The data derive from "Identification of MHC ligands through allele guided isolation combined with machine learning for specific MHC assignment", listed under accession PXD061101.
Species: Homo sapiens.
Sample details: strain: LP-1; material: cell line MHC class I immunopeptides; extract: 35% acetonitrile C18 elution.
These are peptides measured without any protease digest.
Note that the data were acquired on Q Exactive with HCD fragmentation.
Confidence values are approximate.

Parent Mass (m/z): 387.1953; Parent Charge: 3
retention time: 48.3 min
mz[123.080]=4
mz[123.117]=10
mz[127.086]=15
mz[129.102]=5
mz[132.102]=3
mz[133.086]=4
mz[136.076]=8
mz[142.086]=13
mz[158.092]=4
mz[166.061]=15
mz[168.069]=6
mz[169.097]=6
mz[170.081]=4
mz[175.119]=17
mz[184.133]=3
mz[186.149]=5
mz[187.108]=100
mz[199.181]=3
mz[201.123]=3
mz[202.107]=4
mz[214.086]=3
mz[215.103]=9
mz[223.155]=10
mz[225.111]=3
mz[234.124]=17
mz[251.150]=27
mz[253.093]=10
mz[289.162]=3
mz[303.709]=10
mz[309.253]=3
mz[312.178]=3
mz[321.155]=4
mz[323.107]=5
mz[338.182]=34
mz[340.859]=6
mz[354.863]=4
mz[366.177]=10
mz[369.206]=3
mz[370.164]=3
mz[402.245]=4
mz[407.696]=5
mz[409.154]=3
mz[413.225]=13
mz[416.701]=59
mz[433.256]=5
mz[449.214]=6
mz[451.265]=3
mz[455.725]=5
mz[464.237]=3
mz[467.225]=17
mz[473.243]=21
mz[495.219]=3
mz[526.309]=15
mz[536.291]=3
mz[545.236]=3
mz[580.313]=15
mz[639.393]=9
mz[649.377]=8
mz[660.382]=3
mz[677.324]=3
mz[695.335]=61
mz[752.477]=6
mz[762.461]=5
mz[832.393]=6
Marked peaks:
ion	m/z
y1	175.12
y2	338.18
y3	467.23
y4	580.31
y5	695.34
y6	832.39
y6++	416.70
y7++	473.24
b2	215.10
y1-NH3	158.09
y2-NH3	321.16
y3-H2O	449.21
y3-H2O++	225.11
y5-H2O	677.32
y6-H2O++	407.70
y7-H2O++	464.24
a2	187.11
int LH-CO	223.16
int LH	251.15
int HD	253.09
int LHD	366.18
int HDIE	495.22
imm. Y	136.08
Proposed peptides:
1. DVLHDIEYR (99%)
Mods: none | Molecular formula: C51H78N14O17 | Calculated mass: 1158.5669 Da | Mass error: -2.5 ppm | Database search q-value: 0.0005 | Residues the ladder does not order: D1-V2
Probable second peptide in the scan: NFM[+15.9949]LIITHR, charge 3, m/z 387.55; its peaks: y2 312.18, b3 409.15, y3 413.23, y4 526.31, y5 639.39, y6 752.48